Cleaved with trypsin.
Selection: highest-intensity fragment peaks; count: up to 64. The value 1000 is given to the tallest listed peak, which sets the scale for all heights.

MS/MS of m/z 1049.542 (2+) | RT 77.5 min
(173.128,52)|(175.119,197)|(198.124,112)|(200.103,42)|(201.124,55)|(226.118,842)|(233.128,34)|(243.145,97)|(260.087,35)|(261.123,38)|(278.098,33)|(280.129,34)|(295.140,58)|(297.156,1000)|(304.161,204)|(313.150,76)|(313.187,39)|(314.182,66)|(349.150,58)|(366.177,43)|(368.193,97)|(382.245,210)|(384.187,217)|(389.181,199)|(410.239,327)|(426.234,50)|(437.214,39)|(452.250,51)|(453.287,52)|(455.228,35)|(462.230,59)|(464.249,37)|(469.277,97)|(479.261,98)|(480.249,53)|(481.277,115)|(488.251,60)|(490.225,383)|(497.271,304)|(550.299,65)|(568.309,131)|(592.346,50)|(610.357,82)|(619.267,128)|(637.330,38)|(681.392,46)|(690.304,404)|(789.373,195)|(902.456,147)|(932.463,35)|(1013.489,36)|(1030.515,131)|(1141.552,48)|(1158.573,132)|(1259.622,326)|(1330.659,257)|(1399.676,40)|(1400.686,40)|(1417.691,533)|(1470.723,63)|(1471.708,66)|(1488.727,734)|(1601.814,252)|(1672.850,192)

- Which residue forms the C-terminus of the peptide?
  Arginine, written R.

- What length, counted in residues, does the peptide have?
  20 residues in total.

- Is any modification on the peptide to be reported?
  No modification to report.

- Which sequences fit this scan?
  LSPQAIASATQQLVAEGEER
Match confidence: near certain
Could also be: none close

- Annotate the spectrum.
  {"173.128": "a2+", "175.119": "y1+", "198.124": "int PQ-CO", "200.103": "int QA", "201.124": "b2+", "226.118": "int PQ", "295.140": "int SPQ-H2O", "297.156": "int PQA", "304.161": "y2+", "313.150": "int SPQ", "313.187": "int QAI", "384.187": "int SPQA", "410.239": "int PQAI", "426.234": "b4+", "469.277": "a5+", "479.261": "b5-H2O+", "480.249": "b5-NH3+", "481.277": "int PQAIA", "490.225": "y4+", "497.271": "b5+", "568.309": "int PQAIAS", "592.346": "b6-H2O+", "610.357": "b6+", "619.267": "y5+", "681.392": "b7+", "690.304": "y6+", "789.373": "y7+", "902.456": "y8+", "1013.489": "y9-NH3+", "1030.515": "y9+", "1141.552": "y10-NH3+", "1158.573": "y10+", "1259.622": "y11+", "1330.659": "y12+", "1399.676": "y13-H2O+", "1400.686": "y13-H2O+ iso1", "1417.691": "y13+", "1470.723": "y14-H2O+", "1471.708": "y14-NH3+", "1488.727": "y14+", "1601.814": "y15+", "1672.850": "y16+"}